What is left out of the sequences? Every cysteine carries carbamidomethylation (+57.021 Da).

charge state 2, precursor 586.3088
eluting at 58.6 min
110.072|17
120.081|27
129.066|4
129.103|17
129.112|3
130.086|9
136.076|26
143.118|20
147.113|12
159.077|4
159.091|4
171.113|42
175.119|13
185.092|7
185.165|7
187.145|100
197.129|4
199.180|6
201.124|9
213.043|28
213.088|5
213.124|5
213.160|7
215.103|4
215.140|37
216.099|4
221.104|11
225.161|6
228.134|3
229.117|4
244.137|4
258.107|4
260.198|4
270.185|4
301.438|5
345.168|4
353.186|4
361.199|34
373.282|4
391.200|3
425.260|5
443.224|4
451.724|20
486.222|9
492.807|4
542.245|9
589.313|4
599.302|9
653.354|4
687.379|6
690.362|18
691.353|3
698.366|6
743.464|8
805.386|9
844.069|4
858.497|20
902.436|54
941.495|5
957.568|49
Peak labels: y1 +R = 175.119, y2 +W = 361.199, y4 +LD = 589.313, y5 +T = 690.362, y6 +D = 805.386, y7 +P = 902.436, y7++ = 451.724, b2 +AV = 171.113, b3 +V = 270.185, a2 = 143.118, PDTLD internal = 542.245, imm R = 129.112, imm W = 159.091
Match: AVVPDTLDWR
Reliability: 99%
Modifications: none; Molecular formula: C53H82N14O16; Calculated monoisotopic mass: 1170.6033 Da; Error: -0.2 ppm; Explained intensity: 31%; Protein match: Cathepsin S, ortholog 2, tandem duplicate 2 isoform X1 (ctss2.2, A0A8M3ATF0); Location: 120-129; Organism: Danio rerio; Neutral mass: 1170.603 Da; Specificity: one end was not made by the enzyme

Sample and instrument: Taxon: Danio rerio. Sample details: material: gastrointestinal tract. Digestion: trypsin. How were the spectra acquired? On Q Exactive HF, using HCD.